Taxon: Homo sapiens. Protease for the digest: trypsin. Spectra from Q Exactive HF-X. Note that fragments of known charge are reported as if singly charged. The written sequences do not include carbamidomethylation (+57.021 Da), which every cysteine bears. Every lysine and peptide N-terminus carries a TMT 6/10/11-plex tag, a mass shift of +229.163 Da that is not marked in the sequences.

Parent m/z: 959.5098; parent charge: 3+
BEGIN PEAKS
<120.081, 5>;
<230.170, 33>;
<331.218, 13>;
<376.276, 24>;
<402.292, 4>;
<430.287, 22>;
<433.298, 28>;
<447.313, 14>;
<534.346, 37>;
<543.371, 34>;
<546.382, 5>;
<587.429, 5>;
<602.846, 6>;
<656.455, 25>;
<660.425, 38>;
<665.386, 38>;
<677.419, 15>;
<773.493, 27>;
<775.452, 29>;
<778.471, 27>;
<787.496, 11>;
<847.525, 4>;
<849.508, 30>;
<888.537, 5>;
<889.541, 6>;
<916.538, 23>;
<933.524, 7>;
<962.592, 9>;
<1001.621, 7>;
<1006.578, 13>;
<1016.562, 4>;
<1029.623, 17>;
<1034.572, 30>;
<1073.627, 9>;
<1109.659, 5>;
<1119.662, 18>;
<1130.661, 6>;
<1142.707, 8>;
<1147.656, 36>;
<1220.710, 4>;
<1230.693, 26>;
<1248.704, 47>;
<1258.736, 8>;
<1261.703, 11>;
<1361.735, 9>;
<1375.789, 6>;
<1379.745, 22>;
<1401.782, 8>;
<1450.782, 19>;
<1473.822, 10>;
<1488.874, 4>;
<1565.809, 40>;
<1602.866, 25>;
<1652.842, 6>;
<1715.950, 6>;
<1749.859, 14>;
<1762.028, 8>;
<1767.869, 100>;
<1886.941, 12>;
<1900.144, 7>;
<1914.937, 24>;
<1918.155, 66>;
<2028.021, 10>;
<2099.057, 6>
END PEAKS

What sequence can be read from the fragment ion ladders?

The precursor ion at m/z 959.5098 carries charge 3+, so its neutral mass is 2875.508 Da.

y ladder, read from the C-terminal end, beginning with water plus a proton (19.018):
y1 376.276: +357.258 = K(+229.16)
y2 433.298: +57.022 = G
y3 534.346: +101.048 = T
y4 665.386: +131.040 = M
y5 778.471: +113.085 = L/I
y6 849.508: +71.037 = A
y7 962.592: +113.084 = L/I
y8 1109.659: +147.067 = F
Mass difference, last y ion to MH+: 1766.86 = a stretch of undetermined residues

b ladder from the N-terminus, baseline proton = 1.007:
b1 587.429: +586.422 = K(+229.16) with the terminal +229.16
b ion 773.493: +186.064 = a mass that would fit W, or A + D, or E + G
b ion 933.524: +160.031 = C(+57.02)
b ion 1034.572: +101.048 = T
b ion 1147.656: +113.084 = L/I
b ion 1248.704: +101.048 = T
b ion 1379.745: +131.041 = M
b ion 1450.782: +71.037 = A
b ion 1565.809: +115.027 = D
b ion 1652.842: +87.033 = S
b ion 1767.869: +115.027 = D
b ion 1914.937: +147.068 = F
b ion 2028.021: +113.084 = L/I
b ion 2099.057: +71.036 = A

Together the steps give K[gap 186.064]CTLTMADSDFLALMTGK, with each open stretch written as its mass. Mass does not tell L from I, so L stands for either.

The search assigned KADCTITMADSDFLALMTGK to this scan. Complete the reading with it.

186.064 Da is AD, whose residues add up to 186.064.
The whole peptide comes to 2875.510 Da, against 2875.508 measured.

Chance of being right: 99%
What each peak is:
m/z 120.081: imm F
m/z 230.170: tag ion
m/z 376.276: y1
m/z 433.298: y2
m/z 534.346: y3
m/z 587.429: b1
m/z 665.386: y4
m/z 773.493: b3
m/z 778.471: y5
m/z 849.508: y6
m/z 933.524: b4
m/z 962.592: y7
m/z 1006.578: a5
m/z 1016.562: b5-H2O
m/z 1034.572: b5
m/z 1109.659: y8
m/z 1119.662: a6
m/z 1147.656: b6
m/z 1220.710: a7
m/z 1230.693: b7-H2O
m/z 1248.704: b7
m/z 1361.735: b8-H2O
m/z 1379.745: b8
m/z 1450.782: b9
m/z 1565.809: b10
m/z 1652.842: b11
m/z 1749.859: b12-H2O
m/z 1767.869: b12
m/z 1886.941: a13
m/z 1914.937: b13
m/z 2028.021: b14
m/z 2099.057: b15